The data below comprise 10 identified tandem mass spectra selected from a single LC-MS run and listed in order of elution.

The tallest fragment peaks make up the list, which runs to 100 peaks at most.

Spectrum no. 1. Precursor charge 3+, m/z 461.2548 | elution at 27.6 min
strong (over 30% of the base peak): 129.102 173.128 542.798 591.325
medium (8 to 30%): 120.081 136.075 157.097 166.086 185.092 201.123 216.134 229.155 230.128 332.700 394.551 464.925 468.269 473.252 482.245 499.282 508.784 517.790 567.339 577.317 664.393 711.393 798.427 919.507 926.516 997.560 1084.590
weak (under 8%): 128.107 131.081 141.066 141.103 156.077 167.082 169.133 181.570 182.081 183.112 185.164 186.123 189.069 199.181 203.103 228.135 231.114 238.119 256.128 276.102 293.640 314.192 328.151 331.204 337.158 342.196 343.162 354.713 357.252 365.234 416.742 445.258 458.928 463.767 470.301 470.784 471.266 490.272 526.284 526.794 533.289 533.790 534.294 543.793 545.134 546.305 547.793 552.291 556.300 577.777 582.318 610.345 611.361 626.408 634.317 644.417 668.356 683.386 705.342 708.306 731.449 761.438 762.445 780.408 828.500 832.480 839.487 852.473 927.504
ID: SLPSASKTKKGMF
Confidence: confident, 99%
Ions assigned: 120.08 imm. F, 157.10 PS-CO internal, 166.09 y1, 167.08 PS-H2O internal, 173.13 a2, 183.11 b2-H2O, 185.09 PS internal, 186.12 KG internal, 189.07 GM internal, 201.12 b2, 216.13 SK internal, 343.16 PSAS internal, 394.55 y11³⁺, 463.77 y8²⁺, 482.25 y4, 490.27 y9-H2O²⁺, 499.28 y9²⁺, 533.79 y10-H2O²⁺, 534.29 y10-NH3²⁺, 542.80 y10²⁺, 582.32 y11-H2O²⁺, 591.33 y11²⁺, 610.35 y5, 711.39 y6, 839.49 y7, 926.52 y8, 997.56 y9, 1084.59 y10

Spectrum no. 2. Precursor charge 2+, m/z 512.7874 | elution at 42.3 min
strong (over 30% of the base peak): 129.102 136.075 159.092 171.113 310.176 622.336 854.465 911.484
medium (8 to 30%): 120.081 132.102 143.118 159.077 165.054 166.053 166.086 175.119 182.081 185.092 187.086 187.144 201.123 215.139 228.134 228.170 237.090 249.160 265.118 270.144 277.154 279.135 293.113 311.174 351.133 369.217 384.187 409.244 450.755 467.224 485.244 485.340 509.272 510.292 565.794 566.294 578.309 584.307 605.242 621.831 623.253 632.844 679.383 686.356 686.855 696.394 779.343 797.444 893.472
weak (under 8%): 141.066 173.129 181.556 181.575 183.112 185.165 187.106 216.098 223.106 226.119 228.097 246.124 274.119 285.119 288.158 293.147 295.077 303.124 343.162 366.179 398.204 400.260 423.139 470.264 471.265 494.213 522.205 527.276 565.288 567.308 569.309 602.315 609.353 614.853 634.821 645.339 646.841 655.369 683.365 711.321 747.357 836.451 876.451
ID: LGGTSVTVKY
Confidence: confident, 99%
Ions assigned: 136.08 imm. Y, 143.12 a2, 171.11 b2, 182.08 y1, 216.10 GGT internal, 228.13 b3, 270.14 TSV-H2O internal, 288.16 TSV internal, 293.15 y2-NH3, 310.18 y2, 311.17 b4-H2O, 398.20 b5-H2O, 409.24 y3, 510.29 y4, 696.39 y6, 797.44 y7, 836.45 y8-H2O, 854.47 y8, 893.47 y9-H2O, 911.48 y9

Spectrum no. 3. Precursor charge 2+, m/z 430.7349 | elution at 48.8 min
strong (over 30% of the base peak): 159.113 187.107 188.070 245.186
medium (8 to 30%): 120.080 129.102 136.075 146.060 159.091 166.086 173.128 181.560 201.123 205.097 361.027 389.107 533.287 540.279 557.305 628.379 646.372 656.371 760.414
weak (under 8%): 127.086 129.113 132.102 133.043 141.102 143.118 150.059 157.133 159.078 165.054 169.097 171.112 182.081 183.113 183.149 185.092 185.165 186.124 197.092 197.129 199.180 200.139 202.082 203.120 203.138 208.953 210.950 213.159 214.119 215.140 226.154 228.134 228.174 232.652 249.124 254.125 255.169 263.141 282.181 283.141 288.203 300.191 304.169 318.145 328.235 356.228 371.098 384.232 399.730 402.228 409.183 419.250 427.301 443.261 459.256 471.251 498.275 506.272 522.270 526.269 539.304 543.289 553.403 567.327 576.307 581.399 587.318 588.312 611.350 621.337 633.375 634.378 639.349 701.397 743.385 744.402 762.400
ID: KGGISNVW
Confidence: confident, 99%
Ions assigned: 159.09 imm. W, 169.10 b2-NH3, 186.12 b2, 205.10 y1, 304.17 y2, 328.24 a4, 356.23 b4, 443.26 b5, 540.28 b6-NH3, 557.31 b6, 628.38 a7, 639.35 b7-NH3, 656.37 b7

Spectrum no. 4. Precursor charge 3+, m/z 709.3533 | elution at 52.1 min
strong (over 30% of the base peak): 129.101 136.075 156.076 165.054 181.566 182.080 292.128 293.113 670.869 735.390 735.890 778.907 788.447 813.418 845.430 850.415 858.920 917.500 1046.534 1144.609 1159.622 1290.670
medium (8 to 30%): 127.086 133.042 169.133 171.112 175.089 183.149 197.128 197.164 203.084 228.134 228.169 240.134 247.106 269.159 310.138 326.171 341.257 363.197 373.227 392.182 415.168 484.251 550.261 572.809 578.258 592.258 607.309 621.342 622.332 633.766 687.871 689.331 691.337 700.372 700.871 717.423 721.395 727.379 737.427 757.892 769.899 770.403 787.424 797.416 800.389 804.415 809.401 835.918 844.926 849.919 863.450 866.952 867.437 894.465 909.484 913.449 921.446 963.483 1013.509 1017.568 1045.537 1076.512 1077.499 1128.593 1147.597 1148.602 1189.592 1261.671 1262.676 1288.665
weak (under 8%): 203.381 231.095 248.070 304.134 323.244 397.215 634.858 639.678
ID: AMTEKQVTRVPVESC[Carbamidomethyl]VQY as its M+1 isotope
Confidence: confident, 99%
Ions assigned: 133.04 imm. C(cam), 136.08 imm. Y, 175.09 a2, 182.08 y1, 203.08 b2, 292.13 y2-H2O, 293.11 y2-NH3, 304.13 b3, 310.14 y2, 326.17 PVE internal, 392.18 y3-NH3, 415.17 b4-H2O, 572.81 b10²⁺, 621.34 b11²⁺, 670.87 b12²⁺, 689.33 b6, 735.39 b13²⁺, 735.89 b13²⁺ M+1, 769.90 b14-H2O²⁺, 770.40 b14-NH3²⁺, 778.91 b14²⁺, 849.92 b15-H2O²⁺, 850.42 b15-NH3²⁺, 858.92 b15²⁺, 963.48 b17-H2O²⁺, 1045.54 b9, 1046.53 b9 M+1, 1144.61 b10

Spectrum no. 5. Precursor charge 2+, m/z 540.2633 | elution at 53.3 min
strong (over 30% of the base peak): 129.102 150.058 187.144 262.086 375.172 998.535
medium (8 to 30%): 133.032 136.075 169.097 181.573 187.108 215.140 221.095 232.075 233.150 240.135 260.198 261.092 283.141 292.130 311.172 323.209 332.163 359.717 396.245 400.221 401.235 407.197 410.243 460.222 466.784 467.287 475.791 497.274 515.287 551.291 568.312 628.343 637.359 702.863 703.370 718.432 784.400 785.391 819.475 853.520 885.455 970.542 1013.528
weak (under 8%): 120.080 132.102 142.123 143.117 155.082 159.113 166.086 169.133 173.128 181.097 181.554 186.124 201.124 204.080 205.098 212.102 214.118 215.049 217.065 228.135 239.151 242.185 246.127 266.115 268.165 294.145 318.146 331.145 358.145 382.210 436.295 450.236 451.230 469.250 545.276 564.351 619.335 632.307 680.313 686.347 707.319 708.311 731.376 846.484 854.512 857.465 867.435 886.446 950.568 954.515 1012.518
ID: VSVNPAYQAM
Confidence: confident, 99%
Ions assigned: 136.08 imm. Y, 150.06 y1, 159.11 a2, 169.10 b2-H2O, 187.11 b2, 221.10 y2, 268.17 b3-H2O, 331.15 y3-H2O, 382.21 b4-H2O, 400.22 b4, 497.27 b5, 551.29 b6-NH3, 568.31 b6, 680.31 y6, 731.38 b7

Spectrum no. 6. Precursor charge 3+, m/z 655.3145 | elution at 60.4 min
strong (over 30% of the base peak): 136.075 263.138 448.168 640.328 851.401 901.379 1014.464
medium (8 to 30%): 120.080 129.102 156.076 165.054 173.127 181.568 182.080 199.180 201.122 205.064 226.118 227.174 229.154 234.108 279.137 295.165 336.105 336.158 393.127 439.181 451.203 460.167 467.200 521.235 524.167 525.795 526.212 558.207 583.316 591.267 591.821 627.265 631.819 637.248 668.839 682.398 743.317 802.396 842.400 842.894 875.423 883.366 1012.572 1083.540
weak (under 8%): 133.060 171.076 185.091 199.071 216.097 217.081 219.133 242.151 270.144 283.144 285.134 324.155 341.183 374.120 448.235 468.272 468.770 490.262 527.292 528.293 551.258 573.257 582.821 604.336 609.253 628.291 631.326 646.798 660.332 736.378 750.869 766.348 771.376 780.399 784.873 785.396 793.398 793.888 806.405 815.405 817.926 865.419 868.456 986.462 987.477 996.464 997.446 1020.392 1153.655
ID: QARNLVPRDNN[Deamidated]GYSDPF
Confidence: probable, 85%
Could also be: QARNLVPRDN[Deamidated]NGYSDPF, unlikely, 15%
Ions assigned for the leading candidate: 120.08 imm. F, 136.08 imm. Y, 263.14 y2, 525.80 b9²⁺, 582.82 b10²⁺, 631.33 b11-H2O²⁺, 631.82 b11-NH3²⁺, 640.33 b11²⁺, 660.33 b12-NH3²⁺, 668.84 b12²⁺, 682.40 b6, 784.87 b14-H2O²⁺, 793.89 b14²⁺, 842.40 b15-H2O²⁺, 842.89 b15-NH3²⁺, 851.40 b15²⁺

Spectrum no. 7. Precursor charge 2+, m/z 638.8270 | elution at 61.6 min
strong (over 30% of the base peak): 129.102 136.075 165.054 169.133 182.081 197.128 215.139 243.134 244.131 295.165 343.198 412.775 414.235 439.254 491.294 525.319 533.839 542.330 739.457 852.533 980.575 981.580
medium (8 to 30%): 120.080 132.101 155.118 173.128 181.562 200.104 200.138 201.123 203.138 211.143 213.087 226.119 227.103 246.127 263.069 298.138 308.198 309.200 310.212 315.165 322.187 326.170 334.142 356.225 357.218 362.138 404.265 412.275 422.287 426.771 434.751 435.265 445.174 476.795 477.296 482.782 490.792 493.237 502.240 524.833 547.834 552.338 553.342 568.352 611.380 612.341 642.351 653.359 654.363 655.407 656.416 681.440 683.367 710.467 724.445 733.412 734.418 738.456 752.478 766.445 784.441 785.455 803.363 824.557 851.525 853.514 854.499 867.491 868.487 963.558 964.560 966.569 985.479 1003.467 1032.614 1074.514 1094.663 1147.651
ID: M[Oxidation]DVTKPDLSAAL
Confidence: probable, 85%
Ions assigned: 132.10 y1, 203.14 y2, 263.07 b2, 298.14 b3-CH4SO, 334.14 a3, 343.20 y4-H2O, 362.14 b3, 445.17 b4-H2O, 493.24 b9-H2O²⁺, 502.24 b9²⁺, 803.36 b7, 1003.47 b9, 1074.51 b10

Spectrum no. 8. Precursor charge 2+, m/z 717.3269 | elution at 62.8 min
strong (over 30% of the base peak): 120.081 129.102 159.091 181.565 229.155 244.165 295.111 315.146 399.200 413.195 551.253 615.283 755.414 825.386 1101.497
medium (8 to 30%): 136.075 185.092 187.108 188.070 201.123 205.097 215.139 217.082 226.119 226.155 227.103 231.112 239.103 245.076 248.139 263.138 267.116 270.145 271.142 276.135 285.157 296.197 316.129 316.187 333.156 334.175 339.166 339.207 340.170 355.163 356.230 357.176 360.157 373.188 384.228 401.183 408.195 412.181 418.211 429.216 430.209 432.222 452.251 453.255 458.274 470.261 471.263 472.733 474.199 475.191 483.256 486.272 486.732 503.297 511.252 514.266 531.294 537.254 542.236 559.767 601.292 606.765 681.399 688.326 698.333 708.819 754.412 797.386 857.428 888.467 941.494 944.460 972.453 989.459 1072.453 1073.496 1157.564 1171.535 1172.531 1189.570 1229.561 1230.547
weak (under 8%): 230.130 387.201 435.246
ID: DESLRSHFEQW
Confidence: confident, 99%
Ions assigned: 120.08 imm. F, 159.09 imm. W, 205.10 y1, 217.08 a2, 245.08 b2, 315.15 y2-H2O, 316.13 y2-NH3, 333.16 y2, 413.20 b7²⁺, 486.73 b8²⁺, 542.24 HFEQ internal, 551.25 b9²⁺, 601.29 b5, 606.77 b10-NH3²⁺, 615.28 b10²⁺, 688.33 b6, 708.82 parent-NH3²⁺, 797.39 a7, 825.39 b7, 944.46 a8, 972.45 b8, 989.46 y7, 1073.50 a9, 1101.50 b9, 1189.57 y9, 1229.56 b10

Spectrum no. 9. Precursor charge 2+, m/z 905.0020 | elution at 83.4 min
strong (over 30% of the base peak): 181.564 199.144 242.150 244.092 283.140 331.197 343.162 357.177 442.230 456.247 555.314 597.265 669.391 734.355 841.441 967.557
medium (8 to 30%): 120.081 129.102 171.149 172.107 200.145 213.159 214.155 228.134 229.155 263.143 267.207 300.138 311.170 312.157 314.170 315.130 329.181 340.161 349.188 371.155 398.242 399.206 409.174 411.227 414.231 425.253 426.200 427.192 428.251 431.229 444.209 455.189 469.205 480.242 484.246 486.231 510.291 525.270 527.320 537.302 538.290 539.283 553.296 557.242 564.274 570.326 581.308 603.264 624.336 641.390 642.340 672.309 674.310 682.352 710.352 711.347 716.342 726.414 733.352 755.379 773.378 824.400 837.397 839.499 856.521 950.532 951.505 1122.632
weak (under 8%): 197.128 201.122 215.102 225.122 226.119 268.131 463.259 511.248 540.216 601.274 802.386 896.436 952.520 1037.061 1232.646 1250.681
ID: KAEIQVGLQPGQGEQLL as its M+1 isotope
Confidence: probable, 90%
Ions assigned: 311.17 b3-H2O, 312.16 b3-NH3, 329.18 b3, 553.30 b5-NH3, 570.33 b5, 669.39 b6, 726.41 b7, 839.50 b8, 841.44 y8, 950.53 b9-NH3, 967.56 b9

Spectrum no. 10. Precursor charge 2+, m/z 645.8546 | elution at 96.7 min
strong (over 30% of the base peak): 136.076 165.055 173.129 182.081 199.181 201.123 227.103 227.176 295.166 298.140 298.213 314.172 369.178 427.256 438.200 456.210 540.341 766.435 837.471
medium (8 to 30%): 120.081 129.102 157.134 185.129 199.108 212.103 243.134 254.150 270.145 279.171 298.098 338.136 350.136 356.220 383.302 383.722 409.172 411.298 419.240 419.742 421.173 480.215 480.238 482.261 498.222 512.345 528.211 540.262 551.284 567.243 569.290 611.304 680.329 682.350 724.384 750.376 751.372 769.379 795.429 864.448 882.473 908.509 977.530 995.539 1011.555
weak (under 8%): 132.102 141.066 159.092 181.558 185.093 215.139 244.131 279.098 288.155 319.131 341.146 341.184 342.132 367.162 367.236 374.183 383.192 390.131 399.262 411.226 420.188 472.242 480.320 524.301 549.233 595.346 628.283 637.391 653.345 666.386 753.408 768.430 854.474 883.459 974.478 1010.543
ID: IIALEPEAASIY as its M+1 isotope
Confidence: confident, 99%
Ions assigned: 136.08 imm. Y, 182.08 y1, 199.18 a2, 227.18 b2, 295.17 y2, 298.14 PEA internal, 298.21 b3, 314.17 ALE internal, 369.18 PEAA internal, 383.30 a4, 411.23 ALEP internal, 411.30 b4, 427.26 IALE internal, 456.21 PEAAS internal, 512.35 a5, 540.34 b5, 569.29 PEAASI internal, 637.39 b6, 766.44 b7, 837.47 b8, 908.51 b9, 974.48 y9-H2O, 977.53 b10-H2O, 995.54 b10

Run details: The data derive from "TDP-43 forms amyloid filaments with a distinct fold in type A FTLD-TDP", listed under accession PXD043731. organism=Homo sapiens. The digesting enzyme was chymotrypsin. MS2 spectra: HCD, acquired on Orbitrap Eclipse.